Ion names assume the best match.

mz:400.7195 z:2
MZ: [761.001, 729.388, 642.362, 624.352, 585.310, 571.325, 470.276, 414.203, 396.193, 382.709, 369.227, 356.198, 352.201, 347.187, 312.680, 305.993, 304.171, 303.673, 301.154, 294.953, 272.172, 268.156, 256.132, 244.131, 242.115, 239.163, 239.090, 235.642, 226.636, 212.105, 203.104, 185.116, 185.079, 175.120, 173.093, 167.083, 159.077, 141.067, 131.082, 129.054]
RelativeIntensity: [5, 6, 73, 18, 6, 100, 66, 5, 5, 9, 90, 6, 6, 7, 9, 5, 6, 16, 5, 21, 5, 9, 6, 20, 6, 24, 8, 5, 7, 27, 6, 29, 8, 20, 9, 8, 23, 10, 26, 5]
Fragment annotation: 175.120 (y1) | 272.172 (y2) | 369.227 (y3) | 470.276 (y4) | 235.642 (y4 2+) | 571.325 (y5) | 642.362 (y6) | 729.388 (y7) | 159.077 (b2) | 352.201 (y3-NH3) | 226.636 (y4-H2O 2+) | 624.352 (y6-H2O) | 312.680 (y6-H2O 2+) | 356.198 (y7-H2O 2+) | 141.067 (b2-H2O) | 212.105 (b3-H2O) | 414.203 (b5-H2O) | 131.082 (a2) | 173.093 (int(AT)) | 203.104 (int(TT))
Candidate: ASATTPPR 0.99
PTMs: none; Matched intensity: 71%; Protein's organism: Homo sapiens; Measured neutral mass: 799.424 Da; Order taken from the database: none

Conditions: Sampled organism(s): Homo sapiens. Method used for fragmentation: HCD.